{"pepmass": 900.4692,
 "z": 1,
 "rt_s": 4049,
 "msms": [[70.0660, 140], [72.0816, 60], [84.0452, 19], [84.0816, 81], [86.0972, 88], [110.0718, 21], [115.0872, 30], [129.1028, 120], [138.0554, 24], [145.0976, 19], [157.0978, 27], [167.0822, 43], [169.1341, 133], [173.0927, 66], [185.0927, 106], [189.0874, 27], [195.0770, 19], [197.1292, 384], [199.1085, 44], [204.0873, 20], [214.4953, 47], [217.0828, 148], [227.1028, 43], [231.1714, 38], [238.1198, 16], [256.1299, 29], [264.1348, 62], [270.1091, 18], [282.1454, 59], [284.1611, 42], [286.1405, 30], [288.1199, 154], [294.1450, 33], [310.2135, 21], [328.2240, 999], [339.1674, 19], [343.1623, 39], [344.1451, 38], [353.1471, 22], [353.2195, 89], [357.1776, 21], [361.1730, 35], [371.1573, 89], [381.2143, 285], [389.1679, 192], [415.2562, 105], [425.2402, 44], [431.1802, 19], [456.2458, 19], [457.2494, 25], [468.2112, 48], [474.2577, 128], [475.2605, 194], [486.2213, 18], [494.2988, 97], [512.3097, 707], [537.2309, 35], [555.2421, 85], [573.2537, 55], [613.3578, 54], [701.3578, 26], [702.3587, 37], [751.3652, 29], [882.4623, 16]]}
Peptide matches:
1. SEATPSPVL - high
Modifications: none
Molecular formula: C39H65N9O15
Organism: Homo sapiens
Residues whose order the peaks leave open: S1-E2, V8-L9
Ion assignments:
- 231.1714: y2
- 328.2240: y3
- 415.2562: y4
- 512.3097: y5
- 613.3578: y6
- 217.0828: b2
- 288.1199: b3
- 389.1679: b4
- 486.2213: b5
- 573.2537: b6
- 310.2135: y3-H2O
- 494.2988: y5-H2O
- 371.1573: b4-H2O
- 468.2112: b5-H2O
- 555.2421: b6-H2O
- 751.3652: b8-H2O
- 189.0874: a2
- 361.1730: a4
- 882.4623: precursor-H2O
- 145.0976: internal AT-CO
- 157.0978: internal PS-CO
- 167.0822: internal PS-H2O
- 169.1341: internal PV-CO
- 173.0927: internal AT
- 185.0927: internal PS
- 197.1292: internal PV
- 199.1085: internal TP
- 264.1348: internal PSP-H2O
- 282.1454: internal PSP
- 284.1611: internal SPV
- 286.1405: internal TPS
- 357.1776: internal ATPS
- 381.2143: internal PSPV
- 70.0660: P immonium
- 72.0816: V immonium
- 84.0452: E-H2O immonium
- 86.0972: L/I immonium

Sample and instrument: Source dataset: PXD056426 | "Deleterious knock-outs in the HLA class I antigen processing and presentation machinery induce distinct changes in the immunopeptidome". The sample was obtained from Homo sapiens. Sample details: strain: HAP1; material: cultured cells; extract: HLA class I immunopeptides (W6/32 immunoprecipitation). No protease was added before measurement. Measured on Q Exactive HF (HCD).